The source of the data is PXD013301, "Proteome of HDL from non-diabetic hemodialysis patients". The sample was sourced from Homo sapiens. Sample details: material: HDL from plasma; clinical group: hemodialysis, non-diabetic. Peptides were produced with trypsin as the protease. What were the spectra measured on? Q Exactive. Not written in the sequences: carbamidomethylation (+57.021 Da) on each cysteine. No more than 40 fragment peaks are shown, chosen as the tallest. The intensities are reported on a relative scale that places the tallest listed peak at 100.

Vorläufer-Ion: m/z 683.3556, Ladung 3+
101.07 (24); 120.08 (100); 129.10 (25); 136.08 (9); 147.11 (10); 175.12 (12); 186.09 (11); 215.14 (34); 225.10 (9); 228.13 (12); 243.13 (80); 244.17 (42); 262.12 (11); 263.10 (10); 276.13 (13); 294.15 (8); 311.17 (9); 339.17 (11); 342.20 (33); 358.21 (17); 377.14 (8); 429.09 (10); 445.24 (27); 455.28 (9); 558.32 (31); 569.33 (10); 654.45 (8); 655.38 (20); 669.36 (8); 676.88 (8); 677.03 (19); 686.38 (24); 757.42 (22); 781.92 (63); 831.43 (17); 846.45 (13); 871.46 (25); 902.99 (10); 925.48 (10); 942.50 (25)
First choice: LEVLNFDFQANAQLSNPK
Confidence: 99%
Mods: none
Chemical formula: C92H142N24O29
Monoisotopic mass: 2047.0375 Da
Explained intensity: 75%
Backbone bonds with an ion: 14 of 17
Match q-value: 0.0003
Species: Homo sapiens
Measured neutral mass: 2047.045 Da
Order not shown by the fragments: L1-E2, F6-D7, F8-Q9
Labelled peaks: Imm-F (120.08) | b2 (243.13) | y2 (244.17) | a2 (215.14) | b3 (342.20) | y5 (558.32) | y4 (445.24) | y8 (871.46) | y9 (942.50) | y1-H2O (129.10) | Imm-Q (101.07) | y6 (686.38) | y7 (757.42) | b7 (831.43) | y3 (358.21) | FQ internal (276.13) | LN internal (228.13) | NF internal (262.12) | AN internal (186.09) | FD internal (263.10) | y9-NH3 (925.48) | y1 (147.11) | b5 (569.33) | b4 (455.28) | y6-NH3 (669.36) | NFD internal (377.14)